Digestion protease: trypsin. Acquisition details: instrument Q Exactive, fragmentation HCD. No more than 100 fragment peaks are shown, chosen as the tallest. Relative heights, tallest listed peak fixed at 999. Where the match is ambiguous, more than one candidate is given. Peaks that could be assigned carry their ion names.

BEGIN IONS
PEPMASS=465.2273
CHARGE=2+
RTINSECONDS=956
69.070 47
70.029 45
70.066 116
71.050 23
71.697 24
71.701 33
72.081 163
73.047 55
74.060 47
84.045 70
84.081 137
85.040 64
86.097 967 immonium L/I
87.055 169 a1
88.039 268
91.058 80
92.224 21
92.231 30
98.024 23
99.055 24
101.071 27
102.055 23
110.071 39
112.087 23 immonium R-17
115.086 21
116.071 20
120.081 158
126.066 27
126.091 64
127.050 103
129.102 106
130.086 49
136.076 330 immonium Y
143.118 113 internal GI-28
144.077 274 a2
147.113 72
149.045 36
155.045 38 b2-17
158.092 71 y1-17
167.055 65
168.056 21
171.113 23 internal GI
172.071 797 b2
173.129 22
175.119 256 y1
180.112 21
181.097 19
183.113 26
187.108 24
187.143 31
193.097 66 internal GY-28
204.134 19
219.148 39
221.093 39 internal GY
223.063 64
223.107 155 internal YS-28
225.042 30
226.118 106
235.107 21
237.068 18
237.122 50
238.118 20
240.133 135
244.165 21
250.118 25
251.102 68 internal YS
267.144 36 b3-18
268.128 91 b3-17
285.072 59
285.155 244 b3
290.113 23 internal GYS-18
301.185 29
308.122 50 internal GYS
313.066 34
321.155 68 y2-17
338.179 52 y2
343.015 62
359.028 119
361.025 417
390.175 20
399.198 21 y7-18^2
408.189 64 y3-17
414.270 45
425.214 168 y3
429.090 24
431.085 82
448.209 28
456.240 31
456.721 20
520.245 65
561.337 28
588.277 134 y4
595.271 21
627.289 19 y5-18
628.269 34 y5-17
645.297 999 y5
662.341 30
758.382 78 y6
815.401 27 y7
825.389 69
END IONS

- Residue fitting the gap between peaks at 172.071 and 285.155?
  The match is leucine or isoleucine (L/I): gap 113.084, residue mass 113.084.

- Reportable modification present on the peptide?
  No, nothing to report.

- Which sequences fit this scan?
  NGIGYSYR, probability 0.99

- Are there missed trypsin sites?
  Zero missed sites.

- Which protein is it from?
  Larval serum protein 1 alpha chain (Lsp1alpha, P11995), residues 398 to 405; the same sequence is also encoded elsewhere (other genes: 1).

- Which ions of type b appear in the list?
  b2 and b3.